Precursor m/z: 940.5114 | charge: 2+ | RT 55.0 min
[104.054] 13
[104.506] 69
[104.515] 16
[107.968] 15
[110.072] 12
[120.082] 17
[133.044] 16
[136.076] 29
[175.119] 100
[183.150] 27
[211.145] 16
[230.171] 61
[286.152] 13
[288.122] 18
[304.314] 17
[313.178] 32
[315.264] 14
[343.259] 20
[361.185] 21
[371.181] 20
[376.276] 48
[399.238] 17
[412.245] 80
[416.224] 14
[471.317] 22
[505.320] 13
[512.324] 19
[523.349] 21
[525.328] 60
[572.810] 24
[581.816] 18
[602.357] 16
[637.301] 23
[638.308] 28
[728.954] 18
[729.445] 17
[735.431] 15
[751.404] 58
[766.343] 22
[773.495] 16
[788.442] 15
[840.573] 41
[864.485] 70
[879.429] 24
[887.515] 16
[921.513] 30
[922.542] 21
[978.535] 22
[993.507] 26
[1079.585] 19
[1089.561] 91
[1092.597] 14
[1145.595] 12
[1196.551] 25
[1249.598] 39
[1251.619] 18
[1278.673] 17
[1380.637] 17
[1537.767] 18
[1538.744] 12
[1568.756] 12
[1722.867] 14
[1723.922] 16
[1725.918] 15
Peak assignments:
y1 376.276
y2 505.320
y4 735.431
y5 864.485
y6 993.507
y7 1092.597
y8 1278.673
y10 1537.767
b1 343.259
b2 471.317
b3 602.357
b4 788.442
b5 887.515
b7 1145.595
a1 315.264
immonium M 104.054
tag ion 230.171
Call: [+229.1629]-LQMWVEEVMEK[+229.1629] - confident, 99%
PTMs: a TMT 6/10/11-plex tag on the N-terminus and a TMT 6/10/11-plex tag on K11 | Formula: C79[13C]8H140N16[15N]2O23S2 | Calculated monoisotopic mass: 1878.9989 Da | Explained intensity: 24% | Backbone bonds with an ion: 9 of 10 | Protein: Pcyox1l protein (Pcyox1l, B5DEI0) | Taxon: Rattus norvegicus | Observed mass: 1879.008 Da | Residues the ladder does not order: V8-M9
Probably mixed in: [+229.1629]-FC[+57.0215]TLLGGTTADAMC[+57.0215]PILEFEADR/3 at m/z 939.79, with y1 175.119, y3 361.185, y5 637.301, b4 751.404, y6 766.343, y7 879.429, b6 921.513, b7 978.535, b8 1079.585, y9 1089.561, y10 1249.598, y11 1380.637

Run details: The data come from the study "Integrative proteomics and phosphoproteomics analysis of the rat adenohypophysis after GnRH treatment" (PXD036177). Sample from Rattus norvegicus. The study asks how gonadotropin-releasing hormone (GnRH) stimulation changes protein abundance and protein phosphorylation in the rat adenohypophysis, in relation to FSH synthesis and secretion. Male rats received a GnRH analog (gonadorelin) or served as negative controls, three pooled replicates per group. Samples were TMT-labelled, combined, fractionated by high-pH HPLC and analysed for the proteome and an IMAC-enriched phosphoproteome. Recorded for this sample: material: adenohypophysis; multiplexed conditions: negative control and GnRH (gonadorelin) treated. Protein cleavage by trypsin. The mass spectrometer used was Q Exactive HF, with HCD as the fragmentation method.